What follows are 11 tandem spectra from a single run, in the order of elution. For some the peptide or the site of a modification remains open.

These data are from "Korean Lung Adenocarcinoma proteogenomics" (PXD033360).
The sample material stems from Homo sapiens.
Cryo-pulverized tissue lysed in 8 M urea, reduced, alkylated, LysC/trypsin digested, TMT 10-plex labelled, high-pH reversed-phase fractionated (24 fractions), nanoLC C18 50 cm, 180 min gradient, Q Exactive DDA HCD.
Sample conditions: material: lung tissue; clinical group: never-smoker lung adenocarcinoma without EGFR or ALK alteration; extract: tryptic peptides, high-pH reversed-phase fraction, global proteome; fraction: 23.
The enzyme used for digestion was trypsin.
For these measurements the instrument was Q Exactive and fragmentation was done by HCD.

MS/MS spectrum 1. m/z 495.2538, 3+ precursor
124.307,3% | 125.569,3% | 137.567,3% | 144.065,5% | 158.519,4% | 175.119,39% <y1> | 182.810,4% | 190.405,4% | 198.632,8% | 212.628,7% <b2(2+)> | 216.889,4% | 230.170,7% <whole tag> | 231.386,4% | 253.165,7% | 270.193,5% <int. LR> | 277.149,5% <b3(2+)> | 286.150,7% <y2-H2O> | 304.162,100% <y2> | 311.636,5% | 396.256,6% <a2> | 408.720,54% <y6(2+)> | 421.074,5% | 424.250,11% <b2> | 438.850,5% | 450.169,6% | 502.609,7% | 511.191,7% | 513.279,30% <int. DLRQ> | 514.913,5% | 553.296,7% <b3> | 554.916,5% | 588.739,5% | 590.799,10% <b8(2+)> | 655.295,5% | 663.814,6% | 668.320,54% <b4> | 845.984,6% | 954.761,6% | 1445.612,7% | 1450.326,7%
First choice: [+229.1629]-GHEDLRQDER (0.95)
From protein: Serine/threonine-protein kinase mTOR (MTOR, P42345)

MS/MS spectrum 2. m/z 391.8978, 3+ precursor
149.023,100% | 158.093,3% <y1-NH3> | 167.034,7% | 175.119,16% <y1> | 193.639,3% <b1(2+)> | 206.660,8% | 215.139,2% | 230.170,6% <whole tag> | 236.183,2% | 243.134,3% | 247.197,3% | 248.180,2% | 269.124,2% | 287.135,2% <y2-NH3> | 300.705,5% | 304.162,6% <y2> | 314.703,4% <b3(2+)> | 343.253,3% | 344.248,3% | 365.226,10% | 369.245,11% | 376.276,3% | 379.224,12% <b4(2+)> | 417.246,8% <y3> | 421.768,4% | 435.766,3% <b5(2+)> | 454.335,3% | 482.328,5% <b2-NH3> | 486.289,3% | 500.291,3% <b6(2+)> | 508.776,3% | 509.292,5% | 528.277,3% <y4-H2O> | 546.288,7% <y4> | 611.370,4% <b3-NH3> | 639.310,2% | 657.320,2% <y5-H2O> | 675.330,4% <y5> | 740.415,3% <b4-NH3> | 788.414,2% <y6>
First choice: [+229.1629]-RIEELER (0.40) / [+229.1629]-RLEELER (0.30) / [+229.1629]-RLEEIER (0.30)
These differ only by I and L, which have the same mass.

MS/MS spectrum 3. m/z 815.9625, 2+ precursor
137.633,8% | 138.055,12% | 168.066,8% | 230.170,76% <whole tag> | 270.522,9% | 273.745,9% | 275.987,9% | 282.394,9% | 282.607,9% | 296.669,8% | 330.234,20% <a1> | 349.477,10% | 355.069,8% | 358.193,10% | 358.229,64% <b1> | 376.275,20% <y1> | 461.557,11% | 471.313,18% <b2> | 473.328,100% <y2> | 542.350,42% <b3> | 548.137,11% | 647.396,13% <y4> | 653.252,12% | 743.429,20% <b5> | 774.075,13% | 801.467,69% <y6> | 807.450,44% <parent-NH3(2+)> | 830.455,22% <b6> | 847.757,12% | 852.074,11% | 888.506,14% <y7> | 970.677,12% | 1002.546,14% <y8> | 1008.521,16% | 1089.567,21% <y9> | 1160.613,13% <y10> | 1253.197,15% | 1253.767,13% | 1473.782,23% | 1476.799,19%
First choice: [+229.1629]-QIASNSPGSSPK[+229.1629] (0.99)
From protein: Protein TANC1 (TANC1, Q9C0D5)

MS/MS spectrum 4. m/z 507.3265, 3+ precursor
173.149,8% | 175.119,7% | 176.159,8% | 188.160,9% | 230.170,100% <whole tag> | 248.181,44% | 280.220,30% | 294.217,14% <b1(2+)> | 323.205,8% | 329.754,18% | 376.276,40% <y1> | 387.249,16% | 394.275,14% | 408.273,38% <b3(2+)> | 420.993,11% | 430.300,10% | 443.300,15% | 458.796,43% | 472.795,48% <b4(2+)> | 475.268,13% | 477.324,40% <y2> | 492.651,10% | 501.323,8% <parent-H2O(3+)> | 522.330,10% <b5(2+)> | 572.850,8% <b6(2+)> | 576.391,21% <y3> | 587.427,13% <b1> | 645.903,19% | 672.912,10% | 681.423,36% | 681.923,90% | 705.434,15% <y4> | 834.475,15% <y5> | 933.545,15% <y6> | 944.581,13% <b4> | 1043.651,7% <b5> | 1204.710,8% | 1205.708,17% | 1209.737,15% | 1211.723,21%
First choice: [+229.1629]-K[+229.1629]VEEVTK[+229.1629] (0.99)
From protein: Nuclear pore glycoprotein p62 (NUP62, P37198)

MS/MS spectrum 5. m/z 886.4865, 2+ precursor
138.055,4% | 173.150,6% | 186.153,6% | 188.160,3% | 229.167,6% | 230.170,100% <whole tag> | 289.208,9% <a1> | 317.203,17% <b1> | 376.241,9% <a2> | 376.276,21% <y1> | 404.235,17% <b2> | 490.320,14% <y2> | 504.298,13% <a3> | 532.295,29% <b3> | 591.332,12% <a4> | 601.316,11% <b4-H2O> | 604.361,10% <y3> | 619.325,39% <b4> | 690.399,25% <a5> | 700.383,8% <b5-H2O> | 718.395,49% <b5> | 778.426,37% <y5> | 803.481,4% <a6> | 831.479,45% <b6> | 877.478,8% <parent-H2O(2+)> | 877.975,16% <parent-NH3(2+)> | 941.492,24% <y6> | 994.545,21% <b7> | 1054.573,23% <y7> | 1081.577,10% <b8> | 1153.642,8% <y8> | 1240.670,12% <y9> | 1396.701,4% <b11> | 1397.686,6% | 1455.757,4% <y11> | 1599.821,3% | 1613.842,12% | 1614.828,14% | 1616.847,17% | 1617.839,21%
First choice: [+229.1629]-SSQSVLYSSNNK[+229.1629] (0.99)
From protein: Immunoglobulin kappa variable 4-1 (IGKV4-1, P06312)

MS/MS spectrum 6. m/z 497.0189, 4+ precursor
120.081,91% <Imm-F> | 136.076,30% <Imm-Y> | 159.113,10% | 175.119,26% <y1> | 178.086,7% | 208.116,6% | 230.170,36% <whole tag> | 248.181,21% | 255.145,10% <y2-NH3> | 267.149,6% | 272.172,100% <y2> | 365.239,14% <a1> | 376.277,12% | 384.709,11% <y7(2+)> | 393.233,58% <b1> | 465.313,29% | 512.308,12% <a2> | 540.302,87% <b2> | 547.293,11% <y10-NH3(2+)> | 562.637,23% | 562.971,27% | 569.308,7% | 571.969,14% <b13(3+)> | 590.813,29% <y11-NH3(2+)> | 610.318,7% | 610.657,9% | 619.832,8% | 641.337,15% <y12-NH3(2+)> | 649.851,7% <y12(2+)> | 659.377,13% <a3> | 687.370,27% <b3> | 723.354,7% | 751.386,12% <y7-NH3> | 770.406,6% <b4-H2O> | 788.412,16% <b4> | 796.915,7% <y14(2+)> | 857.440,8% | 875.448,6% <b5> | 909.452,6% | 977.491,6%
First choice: [+229.1629]-YFFTSVSRPGRGEPR (0.99)
From protein: HLA class I histocompatibility antigen, A alpha chain (HLA-A, P04439)

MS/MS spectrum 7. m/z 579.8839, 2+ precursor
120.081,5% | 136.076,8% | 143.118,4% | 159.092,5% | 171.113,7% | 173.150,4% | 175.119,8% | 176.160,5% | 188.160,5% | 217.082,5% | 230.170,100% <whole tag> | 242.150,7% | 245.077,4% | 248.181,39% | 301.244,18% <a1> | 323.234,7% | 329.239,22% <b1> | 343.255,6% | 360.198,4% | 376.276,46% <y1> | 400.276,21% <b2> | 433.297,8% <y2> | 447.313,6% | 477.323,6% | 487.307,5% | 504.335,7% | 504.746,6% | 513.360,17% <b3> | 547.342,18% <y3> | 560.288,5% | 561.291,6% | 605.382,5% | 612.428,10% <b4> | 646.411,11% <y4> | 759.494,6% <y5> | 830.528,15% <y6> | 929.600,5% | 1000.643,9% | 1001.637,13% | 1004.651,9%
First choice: [+229.1629]-VALVNGK[+229.1629] (0.99)
From protein: Isoform 3 of Zinc finger CCCH-type antiviral protein 1 (ZC3HAV1, Q7Z2W4-3)

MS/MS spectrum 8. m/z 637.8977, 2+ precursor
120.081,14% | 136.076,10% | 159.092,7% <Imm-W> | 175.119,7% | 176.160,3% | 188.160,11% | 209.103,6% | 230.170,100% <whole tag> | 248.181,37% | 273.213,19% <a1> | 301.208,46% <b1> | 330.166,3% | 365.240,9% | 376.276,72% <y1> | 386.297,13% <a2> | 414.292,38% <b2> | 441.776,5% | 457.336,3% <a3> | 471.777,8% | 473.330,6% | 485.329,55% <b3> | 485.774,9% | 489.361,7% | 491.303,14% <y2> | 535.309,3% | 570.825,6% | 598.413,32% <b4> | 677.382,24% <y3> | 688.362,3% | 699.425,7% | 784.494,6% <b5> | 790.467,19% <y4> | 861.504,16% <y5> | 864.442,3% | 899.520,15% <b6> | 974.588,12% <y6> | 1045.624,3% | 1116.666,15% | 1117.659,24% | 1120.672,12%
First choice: [+229.1629]-ALALWDK[+229.1629] (0.99)
From protein: Nesprin-2 (SYNE2, Q8WXH0)

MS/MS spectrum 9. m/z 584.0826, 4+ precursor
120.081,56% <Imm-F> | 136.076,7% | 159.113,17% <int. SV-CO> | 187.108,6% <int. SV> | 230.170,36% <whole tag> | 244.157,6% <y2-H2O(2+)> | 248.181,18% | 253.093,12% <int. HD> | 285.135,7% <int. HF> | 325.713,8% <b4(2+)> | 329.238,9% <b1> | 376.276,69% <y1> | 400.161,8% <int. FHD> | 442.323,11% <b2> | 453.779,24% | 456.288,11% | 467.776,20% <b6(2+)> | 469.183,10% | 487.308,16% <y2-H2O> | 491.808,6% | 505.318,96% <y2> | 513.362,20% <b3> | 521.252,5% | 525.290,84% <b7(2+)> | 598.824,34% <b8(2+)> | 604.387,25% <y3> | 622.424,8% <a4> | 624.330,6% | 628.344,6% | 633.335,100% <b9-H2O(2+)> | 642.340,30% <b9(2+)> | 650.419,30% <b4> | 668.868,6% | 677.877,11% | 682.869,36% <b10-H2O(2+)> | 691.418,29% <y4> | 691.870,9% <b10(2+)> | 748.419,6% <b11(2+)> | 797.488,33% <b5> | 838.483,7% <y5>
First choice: [+229.1629]-VIAHFHDFSVLFSVEK[+229.1629] (0.99)
From protein: VPS35 endosomal protein-sorting factor-like (VPS35L, Q7Z3J2)

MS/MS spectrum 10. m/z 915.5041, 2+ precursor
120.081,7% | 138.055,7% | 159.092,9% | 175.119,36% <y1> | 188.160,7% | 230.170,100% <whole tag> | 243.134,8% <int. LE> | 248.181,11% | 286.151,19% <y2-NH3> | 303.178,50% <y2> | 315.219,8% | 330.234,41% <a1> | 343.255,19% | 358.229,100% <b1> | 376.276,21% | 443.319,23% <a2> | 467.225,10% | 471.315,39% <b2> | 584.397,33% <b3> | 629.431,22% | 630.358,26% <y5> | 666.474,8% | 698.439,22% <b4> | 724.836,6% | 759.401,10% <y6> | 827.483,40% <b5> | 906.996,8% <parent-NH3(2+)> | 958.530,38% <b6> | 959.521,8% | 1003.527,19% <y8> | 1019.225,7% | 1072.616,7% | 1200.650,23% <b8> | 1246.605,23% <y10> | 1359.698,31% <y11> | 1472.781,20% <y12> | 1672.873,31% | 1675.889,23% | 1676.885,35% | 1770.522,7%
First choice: [+229.1629]-QILNEMLEVVEQR (0.99)
From protein: [F-actin]-monooxygenase MICAL3 (MICAL3, Q7RTP6)

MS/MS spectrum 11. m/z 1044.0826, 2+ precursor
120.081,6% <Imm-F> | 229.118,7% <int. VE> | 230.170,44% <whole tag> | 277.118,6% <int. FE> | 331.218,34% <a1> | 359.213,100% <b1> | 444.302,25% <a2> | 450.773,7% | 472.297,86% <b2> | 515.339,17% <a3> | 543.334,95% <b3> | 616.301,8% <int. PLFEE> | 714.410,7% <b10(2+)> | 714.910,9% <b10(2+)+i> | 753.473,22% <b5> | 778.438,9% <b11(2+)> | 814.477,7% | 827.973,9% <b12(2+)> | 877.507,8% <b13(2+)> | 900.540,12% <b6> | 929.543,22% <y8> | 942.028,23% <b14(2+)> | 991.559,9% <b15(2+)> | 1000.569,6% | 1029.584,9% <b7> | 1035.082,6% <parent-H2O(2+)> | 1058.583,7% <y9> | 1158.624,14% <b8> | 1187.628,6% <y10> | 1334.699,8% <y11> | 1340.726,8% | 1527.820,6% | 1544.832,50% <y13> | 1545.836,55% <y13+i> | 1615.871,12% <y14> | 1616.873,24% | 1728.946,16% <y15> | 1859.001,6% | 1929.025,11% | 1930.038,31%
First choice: [+229.1629]-ELAPLFEELRQVVEVS (0.99)
From protein: Ragulator complex protein LAMTOR3 (LAMTOR3, Q9UHA4)